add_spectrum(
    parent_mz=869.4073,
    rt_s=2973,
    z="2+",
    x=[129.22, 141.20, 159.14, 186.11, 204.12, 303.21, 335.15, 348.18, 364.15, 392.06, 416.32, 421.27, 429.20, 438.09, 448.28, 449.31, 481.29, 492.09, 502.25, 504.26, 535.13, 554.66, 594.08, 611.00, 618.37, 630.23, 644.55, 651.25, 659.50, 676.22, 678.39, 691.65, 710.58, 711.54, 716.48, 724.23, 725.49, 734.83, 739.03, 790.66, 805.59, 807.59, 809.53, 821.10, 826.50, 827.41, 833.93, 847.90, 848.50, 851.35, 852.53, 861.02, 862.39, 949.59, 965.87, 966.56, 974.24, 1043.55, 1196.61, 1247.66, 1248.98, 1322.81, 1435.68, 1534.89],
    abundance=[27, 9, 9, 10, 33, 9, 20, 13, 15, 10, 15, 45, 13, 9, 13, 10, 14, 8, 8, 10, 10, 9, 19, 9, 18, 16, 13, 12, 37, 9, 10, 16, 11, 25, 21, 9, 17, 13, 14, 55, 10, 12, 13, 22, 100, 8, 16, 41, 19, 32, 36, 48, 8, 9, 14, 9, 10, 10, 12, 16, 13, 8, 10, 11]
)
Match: (+43.01)-DFDAGSARQESDLVGK [moderate, 80%]
Explained peaks: {"y2+": 204.12, "y3+": 303.21, "y4+": 416.32, "y6+": 618.37, "y13++": 659.50, "y15++": 790.66, "b1+": 159.14, "b3+": 421.27, "b4+": 492.09, "b13+": 1435.68, "b14+": 1534.89, "y1-H2O+": 129.22, "y2-H2O+": 186.11}

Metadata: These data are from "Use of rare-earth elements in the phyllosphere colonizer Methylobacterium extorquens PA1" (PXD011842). Organism(s): Methylorubrum extorquens PA1. Protein cleavage by trypsin. Fragmentation by HCD; spectra measured on Orbitrap Fusion. Fragments were measured at unit resolution, so match them within 0.5 m/z.